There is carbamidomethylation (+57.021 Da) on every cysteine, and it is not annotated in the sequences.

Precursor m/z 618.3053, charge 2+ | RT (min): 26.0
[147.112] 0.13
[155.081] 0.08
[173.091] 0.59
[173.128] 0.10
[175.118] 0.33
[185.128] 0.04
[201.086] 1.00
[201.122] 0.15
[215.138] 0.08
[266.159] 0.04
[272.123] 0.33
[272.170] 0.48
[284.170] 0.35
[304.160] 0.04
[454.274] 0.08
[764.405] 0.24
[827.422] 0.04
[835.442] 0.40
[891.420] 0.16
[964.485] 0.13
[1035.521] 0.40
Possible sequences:
#1 AEAEAFYAVHK: 99%
Precursor error: -1.8 ppm
Matched intensity: 71%
Cleavages seen: 7 of 10
Precursor neutral mass: 1234.596 Da
Residues the ladder does not order: A1-E2, F6-Y7, A8-V9
Peak identities:
y1: 147.112
a2: 173.091
b2: 201.086
y2-H2O: 266.159
b3: 272.123
y2: 284.170
y4: 454.274
y6: 764.405
y7: 835.442
y8: 964.485
y9: 1035.521

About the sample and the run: Conditions of this sample: organism: Homo sapiens; material: dental calculus (ancient). Enzyme used for proteolysis: trypsin. Measured on Q Exactive HF.